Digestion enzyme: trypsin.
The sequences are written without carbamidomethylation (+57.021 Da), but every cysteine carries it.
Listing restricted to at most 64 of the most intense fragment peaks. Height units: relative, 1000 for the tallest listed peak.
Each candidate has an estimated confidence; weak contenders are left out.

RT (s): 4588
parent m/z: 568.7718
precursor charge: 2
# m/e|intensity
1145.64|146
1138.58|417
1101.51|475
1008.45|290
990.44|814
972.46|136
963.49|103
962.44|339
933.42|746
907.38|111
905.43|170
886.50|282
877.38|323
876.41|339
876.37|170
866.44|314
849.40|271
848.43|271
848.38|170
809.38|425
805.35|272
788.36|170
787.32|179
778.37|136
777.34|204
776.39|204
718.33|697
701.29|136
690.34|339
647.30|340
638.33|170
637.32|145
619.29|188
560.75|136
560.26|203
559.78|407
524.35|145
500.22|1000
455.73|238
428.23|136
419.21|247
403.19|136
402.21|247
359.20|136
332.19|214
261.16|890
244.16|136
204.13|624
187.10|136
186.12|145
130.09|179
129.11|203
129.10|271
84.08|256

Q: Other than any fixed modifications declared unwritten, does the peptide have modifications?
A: None.

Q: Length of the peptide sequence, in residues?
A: 13 amino acid residues.

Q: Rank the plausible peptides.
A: GGGRGDFASAGGK (99%)

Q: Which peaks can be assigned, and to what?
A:
- 84.08: immonium K-NH3
- 130.09: y1-NH3
- 261.16: y3
- 332.19: y4
- 403.19: b9(2+)
- 500.22: b6
- 559.78: precursor-H2O(2+)
- 560.26: precursor-NH3(2+)
- 619.29: a7
- 637.32: y7
- 647.30: b7
- 718.33: b8
- 805.35: b9
- 809.38: y9
- 876.41: b10
- 905.43: a11
- 933.42: b11
- 962.44: a12
- 990.44: b12

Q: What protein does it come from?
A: Alanine--tRNA ligase (alaS, P56452, Helicobacter pylori), residues 813 to 825.

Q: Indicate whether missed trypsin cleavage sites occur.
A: Yes, 1: after R4.

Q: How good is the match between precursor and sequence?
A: The expected m/z is 568.7758, making the error -7.0 ppm.